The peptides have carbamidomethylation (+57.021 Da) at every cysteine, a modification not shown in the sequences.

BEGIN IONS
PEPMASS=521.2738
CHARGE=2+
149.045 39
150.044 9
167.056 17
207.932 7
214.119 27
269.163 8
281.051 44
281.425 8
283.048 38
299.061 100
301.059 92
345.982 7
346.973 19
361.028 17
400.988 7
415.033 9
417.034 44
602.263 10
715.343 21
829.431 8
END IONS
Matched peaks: [(214.12, "b2"), (269.16, "y2"), (602.26, "y5"), (715.34, "y6")]
Match: VNILSDMHL, fairly high
Modifications: none
Formula: C45H76N12O14S
Cleavages seen: 4 of 8
Protein: RNA-binding protein FXR1 (FXR1, P51114)
Residues: 181-189
Observed mass: 1040.533 Da
Peptide ends: one end was not made by the enzyme
Order not fixed by the main ion series: V1-N2, S5-M7, H8-L9

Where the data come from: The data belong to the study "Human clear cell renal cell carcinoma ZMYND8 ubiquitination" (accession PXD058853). Organism: Homo sapiens. The study asks how the ubiquitin ligase adaptor SPOP modifies ZMYND8 in clear cell renal cell carcinoma and drives mTOR inhibitor resistance. For this dataset, tagged ZMYND8 was co-expressed with ubiquitin and SPOP in 293T cells and immunopurified (anti-HA or anti-Flag) to map ubiquitination sites. Experimental condition: strain: HEK293T; material: cell lysate immunoprecipitate; genotype: overexpression of tagged ZMYND8, ubiquitin and SPOP. Protease for the digest: trypsin. Mass spectrometer: LTQ Orbitrap Elite. Processing: isotope clusters collapsed and converted to charge 1; other peaks left as measured.